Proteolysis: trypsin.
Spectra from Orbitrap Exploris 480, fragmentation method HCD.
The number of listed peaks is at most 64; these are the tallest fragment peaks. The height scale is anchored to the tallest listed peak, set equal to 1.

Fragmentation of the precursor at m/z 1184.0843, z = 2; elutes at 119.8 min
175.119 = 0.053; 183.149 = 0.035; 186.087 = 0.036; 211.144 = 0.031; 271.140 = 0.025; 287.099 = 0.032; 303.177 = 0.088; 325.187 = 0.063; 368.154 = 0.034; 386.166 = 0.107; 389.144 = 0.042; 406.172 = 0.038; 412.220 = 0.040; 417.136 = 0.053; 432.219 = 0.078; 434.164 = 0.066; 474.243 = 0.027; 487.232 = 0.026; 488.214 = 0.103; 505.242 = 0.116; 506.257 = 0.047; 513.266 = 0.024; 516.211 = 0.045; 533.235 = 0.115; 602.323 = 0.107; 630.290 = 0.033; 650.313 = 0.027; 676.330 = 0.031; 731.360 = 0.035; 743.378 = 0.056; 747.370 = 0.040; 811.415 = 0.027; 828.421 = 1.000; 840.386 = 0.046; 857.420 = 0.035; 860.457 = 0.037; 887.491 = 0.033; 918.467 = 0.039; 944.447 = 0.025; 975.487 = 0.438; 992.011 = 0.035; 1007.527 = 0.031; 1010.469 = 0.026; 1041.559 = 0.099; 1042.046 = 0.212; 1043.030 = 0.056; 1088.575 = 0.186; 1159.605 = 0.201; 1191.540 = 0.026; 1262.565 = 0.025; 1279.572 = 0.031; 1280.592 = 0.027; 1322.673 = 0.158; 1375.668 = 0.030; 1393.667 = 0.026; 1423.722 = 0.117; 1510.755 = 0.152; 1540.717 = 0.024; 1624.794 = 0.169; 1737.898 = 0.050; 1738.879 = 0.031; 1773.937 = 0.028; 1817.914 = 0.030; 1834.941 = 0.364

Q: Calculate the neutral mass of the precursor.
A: 2366.154 Da [(m/z − 1.00728) × 2].

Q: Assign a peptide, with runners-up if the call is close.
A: VGNDFPINSTYALFPEGIEQR
P(correct): 0.99
Alternative assignments: none found

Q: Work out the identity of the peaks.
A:
175.119: y(1)
183.149: int(PI-CO)
211.144: int(PI)
271.140: b(3)
287.099: int(GND)
303.177: y(2)
325.187: int(PIN)
368.154: b(4)-H2O
386.166: b(4)
412.220: int(PINS)
432.219: y(3)
434.164: int(GNDF)
505.242: a(5)
513.266: int(PINST)
516.211: b(5)-NH3
533.235: b(5)
602.323: y(5)
630.290: b(6)
676.330: int(PINSTY)
731.360: y(6)
743.378: b(7)
747.370: y(13)-NH3++
828.421: y(7)
840.386: b(8)-NH3
857.420: b(8)
944.447: b(9)
975.487: y(8)
1088.575: y(9)
1159.605: y(10)
1191.540: b(11)-NH3
1262.565: b(12)-NH3
1322.673: y(11)
1375.668: b(13)-NH3
1423.722: y(12)
1510.755: y(13)
1624.794: y(14)
1737.898: y(15)
1817.914: y(16)-NH3
1834.941: y(16)

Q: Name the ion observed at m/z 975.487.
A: The signal at m/z 975.487 corresponds to y(8), namely the last 8 residues (FPEGIEQR), charge 1+.